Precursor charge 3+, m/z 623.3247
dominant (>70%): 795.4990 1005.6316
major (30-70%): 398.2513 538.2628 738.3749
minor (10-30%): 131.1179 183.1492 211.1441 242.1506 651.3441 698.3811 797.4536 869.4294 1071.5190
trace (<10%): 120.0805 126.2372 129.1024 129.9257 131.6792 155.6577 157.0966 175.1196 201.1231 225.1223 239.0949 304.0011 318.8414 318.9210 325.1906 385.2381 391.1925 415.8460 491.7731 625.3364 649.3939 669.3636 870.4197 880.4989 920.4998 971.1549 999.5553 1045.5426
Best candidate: KDLGQGVVTTMSLFTDR
Certainty: near certain
Other candidates: -
Molecular formula: C80H134N22O27S | Precursor mass error: +0.7 ppm | Matched intensity: 37% | Cleavages seen: 9 of 16 | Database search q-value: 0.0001 | Protein match: ATP-citrate synthase (LOC113505697, A0A7E5WTZ2) | Measured neutral mass: 1866.952 Da
Peak annotations:
| m/z | ion |
|---|---|
| 120.0805 | imm F |
| 175.1196 | y1 |
| 391.1925 | y3 |
| 491.7731 | b10-17^2 |
| 538.2628 | y4 |
| 651.3441 | y5 |
| 698.3811 | b7 |
| 738.3749 | y6 |
| 797.4536 | b8 |
| 869.4294 | y7 |
| 870.4197 | y16^2 |
| 880.4989 | b9-18 |
| 999.5553 | b10 |
| 1071.5190 | y9 |

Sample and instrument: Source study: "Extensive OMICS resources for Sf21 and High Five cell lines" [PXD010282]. Organisms in this study: Spodoptera frugiperda and Trichoplusia ni. Conditions of this sample: strain: High Five; material: cells; extract: tryptic peptides, high pH reversed-phase prefractionated; method: MaxQuant Andromeda peak list, HCD FTMS. The enzyme used for digestion was trypsin. Note that fragments of known charge are reported as if singly charged.